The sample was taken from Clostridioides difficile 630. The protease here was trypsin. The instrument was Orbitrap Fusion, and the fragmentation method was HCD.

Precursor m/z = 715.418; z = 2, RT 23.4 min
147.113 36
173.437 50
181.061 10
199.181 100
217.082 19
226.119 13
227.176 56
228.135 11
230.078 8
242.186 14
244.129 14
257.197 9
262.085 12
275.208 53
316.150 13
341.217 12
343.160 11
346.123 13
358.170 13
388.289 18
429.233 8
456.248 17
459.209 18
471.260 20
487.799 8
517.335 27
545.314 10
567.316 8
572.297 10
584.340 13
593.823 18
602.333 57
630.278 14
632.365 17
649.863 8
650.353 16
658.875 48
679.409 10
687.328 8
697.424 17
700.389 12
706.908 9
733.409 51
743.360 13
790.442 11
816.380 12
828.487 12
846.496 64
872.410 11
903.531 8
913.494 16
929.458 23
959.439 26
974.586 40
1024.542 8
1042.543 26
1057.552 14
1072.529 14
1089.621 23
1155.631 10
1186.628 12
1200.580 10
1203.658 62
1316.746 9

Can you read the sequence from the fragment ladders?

From precursor m/z 715.418 and charge 2+, the neutral mass comes to 1428.821 Da.

y series, C-terminal end first, starting from the mass of water plus a proton (19.018):
y1 147.113: +128.095 = K
y2 275.208: +128.095 = K
y3 388.289: +113.081 = L/I
y4 517.335: +129.046 = E
y5 632.365: +115.030 = D
y6 733.409: +101.044 = T
y7 846.496: +113.087 = L/I
y8 974.586: +128.090 = K
y9 1089.621: +115.035 = D
y10 1203.658: +114.037 = N
y11 1316.746: +113.088 = L/I
From the end of the y ladder to the whole peptide (MH+): 113.08 = L/I

We read the b series from the N-terminus, starting from a proton (1.007):
b2 227.176: +226.169 = perhaps L/I + L/I
b3 341.217: +114.041 = N
b4 456.248: +115.031 = D
b5 584.340: +128.092 = K
b6 697.424: +113.084 = L/I
b8 913.494: +216.070 = a gap consistent with D + T, or E + S
b9 1042.543: +129.049 = E
b10 1155.631: +113.088 = L/I
From the final b ion to the whole peptide (MH+ minus water): 256.19 = perhaps K + K

For the matched peptide, ILNDKLTDELKK, the calculated mass is 1428.819 Da. The steps do not tell L from I, so the letters chosen there are not shown by the ladders.

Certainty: 0.99
Fragment assignments: 147.113 y1, 199.181 a2, 217.082 TD internal, 227.176 b2, 228.135 LN internal, 230.078 ND internal, 242.186 KL internal, 244.129 DK internal, 257.197 y2-H2O, 275.208 y2, 341.217 b3, 343.160 LND internal, 346.123 TDE internal, 358.170 NDK internal, 388.289 y3, 456.248 b4, 459.209 LTDE internal, 471.260 LNDK internal, 487.799 y8^2, 517.335 y4, 545.314 y9^2, 567.316 b5-NH3, 584.340 b5, 593.823 y10-NH3^2, 602.333 y10^2, 632.365 y5, 649.863 y11-H2O^2, 658.875 y11^2, 679.409 b6-H2O, 697.424 b6, 706.908 prec-NH3^2, 733.409 y6, 828.487 y7-H2O, 846.496 y7, 913.494 b8, 974.586 y8, 1024.542 b9-H2O, 1042.543 b9, 1089.621 y9, 1155.631 b10, 1186.628 y10-NH3, 1203.658 y10, 1316.746 y11